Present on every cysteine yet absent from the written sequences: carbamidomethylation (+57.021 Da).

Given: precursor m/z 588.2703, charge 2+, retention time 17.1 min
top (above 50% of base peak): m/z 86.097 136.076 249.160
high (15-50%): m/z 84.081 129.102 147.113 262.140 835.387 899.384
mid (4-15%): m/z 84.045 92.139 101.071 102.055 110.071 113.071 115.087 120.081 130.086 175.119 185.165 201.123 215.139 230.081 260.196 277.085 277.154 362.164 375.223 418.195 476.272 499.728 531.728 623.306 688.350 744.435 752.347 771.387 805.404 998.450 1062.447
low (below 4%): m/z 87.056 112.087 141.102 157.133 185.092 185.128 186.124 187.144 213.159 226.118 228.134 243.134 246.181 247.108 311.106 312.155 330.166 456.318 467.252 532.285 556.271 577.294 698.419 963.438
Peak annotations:
147.113	y1 +K
262.140	y2 +D
375.223	y3 +I
476.272	y4 +T
623.306	y5 +M[Oxidation]
312.155	y5++
752.347	y6 +E
899.384	y7 +M[Oxidation]
1062.447	y8 +Y
531.728	y8++
277.154	b2 +LY
129.102	y1-H2O
130.086	y1-NH3
688.350	y6-CH4SO
835.387	y7-CH4SO
998.450	y8-CH4SO
499.728	y8-CH4SO++
249.160	a2
556.271	prec-CH4SO++
187.144	int(TI-CO)
215.139	int(TI)
277.085	int(M[Oxidation]E)
311.106	int(YM[Oxidation])
330.166	int(TID)
84.045	immonium E-H2O
84.081	immonium K-NH3
86.097	immonium L/I
102.055	immonium E
136.076	immonium Y
Call: LYM[Oxidation]EM[Oxidation]TIDK
Certainty: very strong, 99%
Other contenders: none
Chemical formula: C50H82N10O18S2; Share of listed intensity explained: 75%; From protein: DNA-directed RNA polymerase subunit alpha (rpoA, A3DJK1); Location: 136-144; Neutral mass: 1174.526 Da; Residues the ladder does not order: none

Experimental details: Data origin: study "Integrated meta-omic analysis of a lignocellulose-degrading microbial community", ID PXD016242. Experimental condition: organism: SEM1b microbial consortium (Ruminiclostridium thermocellum, Coprothermobacter proteolyticus, Methanothermobacter thermautotrophicus and others); material: cells from culture; medium: spruce cellulose medium; time: 23 h. Digestion protease: trypsin. Fragmentation by HCD; spectra measured on Q Exactive.